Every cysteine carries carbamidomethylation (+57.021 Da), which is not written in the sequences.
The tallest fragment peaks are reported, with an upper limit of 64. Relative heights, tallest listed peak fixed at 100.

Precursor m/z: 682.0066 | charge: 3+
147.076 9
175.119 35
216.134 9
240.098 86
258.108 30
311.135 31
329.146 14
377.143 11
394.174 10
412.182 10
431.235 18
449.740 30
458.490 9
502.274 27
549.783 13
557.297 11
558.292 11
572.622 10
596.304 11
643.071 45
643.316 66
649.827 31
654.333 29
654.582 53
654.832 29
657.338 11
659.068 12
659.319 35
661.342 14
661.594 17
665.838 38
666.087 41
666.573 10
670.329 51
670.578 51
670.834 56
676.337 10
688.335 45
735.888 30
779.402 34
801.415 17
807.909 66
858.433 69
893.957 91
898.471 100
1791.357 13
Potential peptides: {"EQATGSK(gg)DSKPLGEAGAAGR": "leaning, 65%", "EQATGSKDSK(gg)PLGEAGAAGR": "doubtful, 35%"}
Protein match: Induced myeloid leukemia cell differentiation protein Mcl-1 homolog (Mcl1, P97287)
Residues: 169-188
Organism: Mus musculus
Peaks accounted for under the best match: 898.471 -> y10, 893.957 -> y18^2, 240.098 -> b2-H2O, 858.433 -> y17^2, 807.909 -> y16^2, 670.329 -> y8-H2O, 688.335 -> y8, 175.119 -> y1, 779.402 -> y15^2, 311.135 -> b3-H2O, 735.888 -> y14^2, 258.108 -> b2, 449.740 -> y10^2, 502.274 -> y6, 431.235 -> y5, 801.415 -> y9, 329.146 -> b3, 596.304 -> y18^3, 557.297 -> y12^2, 676.337 -> p-NH3^3, 572.622 -> y17^3, 412.182 -> b4-H2O, 216.134 -> int SK

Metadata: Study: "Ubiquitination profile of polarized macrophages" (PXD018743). The sample derives from Mus musculus. Recorded for this sample: material: macrophages; treatment: lipopolysaccharide; extract: K-ε-GG ubiquitin remnant peptide enrichment. Peptides were produced with trypsin as the protease. Acquisition: HCD on Q Exactive.